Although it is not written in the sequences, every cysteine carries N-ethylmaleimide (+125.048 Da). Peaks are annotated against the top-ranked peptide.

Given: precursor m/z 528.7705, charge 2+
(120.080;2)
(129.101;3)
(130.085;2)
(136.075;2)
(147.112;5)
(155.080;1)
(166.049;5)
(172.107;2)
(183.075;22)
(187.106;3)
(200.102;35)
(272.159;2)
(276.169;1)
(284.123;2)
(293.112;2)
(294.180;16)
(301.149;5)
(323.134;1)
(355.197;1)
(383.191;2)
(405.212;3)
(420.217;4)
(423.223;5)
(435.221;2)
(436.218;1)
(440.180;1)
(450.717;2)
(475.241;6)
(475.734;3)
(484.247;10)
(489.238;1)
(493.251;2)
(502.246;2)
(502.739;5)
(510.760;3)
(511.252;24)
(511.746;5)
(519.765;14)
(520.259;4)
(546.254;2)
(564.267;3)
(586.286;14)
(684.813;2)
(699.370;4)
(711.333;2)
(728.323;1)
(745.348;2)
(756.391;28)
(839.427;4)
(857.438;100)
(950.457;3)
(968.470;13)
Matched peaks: 147.112 -> y1 +K; 294.180 -> y2 +F; 423.223 -> y3 +E; 586.286 -> y4 +Y; 699.370 -> y5 +L; 756.391 -> y6 +G; 857.438 -> y7 +T; 493.251 -> y8++ +Q; 200.102 -> b2 +AQ; 301.149 -> b3 +T; 129.101 -> y1-H2O; 130.085 -> y1-NH3; 276.169 -> y2-H2O; 405.212 -> y3-H2O; 839.427 -> y7-H2O; 420.217 -> y7-H2O++; 968.470 -> y8-NH3; 484.247 -> y8-H2O++; 183.075 -> b2-NH3; 284.123 -> b3-NH3; 745.348 -> b7-H2O; 172.107 -> a2; 519.765 -> prec-H2O++; 520.259 -> prec-NH3++; 272.159 -> TGL internal; 293.112 -> YE internal; 435.221 -> TGLY internal; 440.180 -> YEF internal; 120.080 -> F immonium; 136.075 -> Y immonium
Peptide: AQTGLYEFK (confidence 99%)
Modified residues: none; Theoretical neutral mass: 1055.5288 Da; Precursor error: -2.2 ppm; Intensity explained: 80%; Cleavages seen: 8 of 8; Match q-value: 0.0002; Measured neutral mass: 1055.526 Da; Order not fixed by the main ion series: none

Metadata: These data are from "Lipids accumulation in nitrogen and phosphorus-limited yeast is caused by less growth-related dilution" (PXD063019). Organisms in this study: Yarrowia lipolytica and Rhodotorula toruloides. Sample conditions: strain: IFO0880; material: cells; method: label-free data-dependent acquisition, Orbitrap Fusion Lumos. Protease for the digest: trypsin. Method used for fragmentation: HCD.